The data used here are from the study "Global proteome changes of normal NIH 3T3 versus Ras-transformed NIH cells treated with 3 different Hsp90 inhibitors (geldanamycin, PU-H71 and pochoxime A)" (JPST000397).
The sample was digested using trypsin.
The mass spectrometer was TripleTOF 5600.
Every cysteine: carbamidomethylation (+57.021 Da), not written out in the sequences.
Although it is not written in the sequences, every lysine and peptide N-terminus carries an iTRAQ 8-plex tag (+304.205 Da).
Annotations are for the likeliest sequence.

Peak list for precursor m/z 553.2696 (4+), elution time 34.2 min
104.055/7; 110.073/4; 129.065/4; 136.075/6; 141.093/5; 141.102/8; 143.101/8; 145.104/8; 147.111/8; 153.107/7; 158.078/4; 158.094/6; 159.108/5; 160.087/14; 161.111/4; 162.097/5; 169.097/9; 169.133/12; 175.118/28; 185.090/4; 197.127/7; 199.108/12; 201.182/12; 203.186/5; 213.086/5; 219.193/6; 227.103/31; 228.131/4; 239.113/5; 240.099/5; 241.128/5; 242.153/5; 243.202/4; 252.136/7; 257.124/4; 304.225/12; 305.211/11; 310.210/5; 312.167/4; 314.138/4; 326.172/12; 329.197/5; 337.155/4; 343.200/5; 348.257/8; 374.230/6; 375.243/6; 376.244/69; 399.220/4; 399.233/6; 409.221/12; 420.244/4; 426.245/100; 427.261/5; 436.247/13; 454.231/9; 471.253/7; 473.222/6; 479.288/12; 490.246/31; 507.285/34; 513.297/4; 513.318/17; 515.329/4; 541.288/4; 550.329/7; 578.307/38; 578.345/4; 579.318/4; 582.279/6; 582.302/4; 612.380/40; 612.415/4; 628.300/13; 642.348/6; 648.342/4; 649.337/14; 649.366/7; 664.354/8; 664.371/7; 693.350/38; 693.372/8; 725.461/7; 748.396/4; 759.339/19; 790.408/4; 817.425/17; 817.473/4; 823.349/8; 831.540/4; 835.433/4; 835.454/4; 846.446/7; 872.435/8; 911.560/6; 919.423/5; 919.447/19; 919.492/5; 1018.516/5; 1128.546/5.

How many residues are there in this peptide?
Its length is 17 residues.

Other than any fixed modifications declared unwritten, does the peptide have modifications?
Yes. The peptide carries the following: oxidation on M16.

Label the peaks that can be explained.
| m/z | ion |
|---|---|
| 175.118 | y1 +R |
| 490.246 | y4 +PAM(ox) |
| 823.349 | y7 +MSD |
| 376.244 | b1 +A |
| 507.285 | b2 +M |
| 693.350 | b4 +AD |
| 790.408 | b5 +P |
| 919.447 | b6 +E |
| 1018.516 | b7 +V |
| 158.094 | y1-NH3 |
| 426.245 | y4-CH4SO |
| 473.222 | y4-NH3 |
| 628.300 | y6-CH4SO |
| 759.339 | y7-CH4SO |
| 1128.546 | b8-H2O |
| 348.257 | a1 |
| 479.288 | a2 |
| 550.329 | a3 |
| 326.172 | internal PEV |
| 454.231 | internal PEVQ |
| 104.055 | imm M |
| 305.211 | cleaved tag |

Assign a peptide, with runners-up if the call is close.
AMADPEVQQIMSDPAM(ox)R
Estimated probability: 98%
Further peaks fit a co-eluting peptide: SADAVSVIPVLQR, charge 3, m/z 553.66; its peaks: y4 515.329, b3 578.307, y5 612.380, y6 725.461, y8 911.560